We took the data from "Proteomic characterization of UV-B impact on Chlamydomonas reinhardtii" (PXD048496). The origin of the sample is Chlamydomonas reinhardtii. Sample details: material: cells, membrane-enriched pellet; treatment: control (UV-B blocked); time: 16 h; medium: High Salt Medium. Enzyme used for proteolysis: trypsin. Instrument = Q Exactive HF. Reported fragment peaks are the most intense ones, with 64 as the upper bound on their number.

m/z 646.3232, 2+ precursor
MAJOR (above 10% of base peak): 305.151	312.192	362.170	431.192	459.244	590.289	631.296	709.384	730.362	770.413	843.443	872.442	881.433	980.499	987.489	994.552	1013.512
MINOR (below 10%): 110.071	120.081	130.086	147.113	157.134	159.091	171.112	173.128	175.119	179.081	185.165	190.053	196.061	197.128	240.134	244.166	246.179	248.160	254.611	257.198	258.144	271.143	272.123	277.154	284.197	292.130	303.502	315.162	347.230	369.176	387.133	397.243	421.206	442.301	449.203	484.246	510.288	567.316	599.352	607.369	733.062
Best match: (fo)-YIGSLVGDFHR (prob. 0.85)
Theoretical neutral mass: 1290.6357 Da; Mass error: -3.0 ppm; Share of listed intensity explained: 48%; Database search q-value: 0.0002; From protein: fructose-bisphosphatase (CHLRE_12g510650v5, A8IKQ0); Organism: Chlamydomonas reinhardtii; Observed mass: 1290.632 Da
Fragment assignments:
110.071 imm H
120.081 imm F
171.112 int. IG
175.119 y1
240.134 int. IGS-H2O
258.144 int. IGS
272.123 int. VGD
277.154 a2
305.151 b2
362.170 b3
421.206 a4
431.192 b4-H2O
449.203 b4
459.244 y3
631.296 y5
730.362 y6
843.443 y7
987.489 y9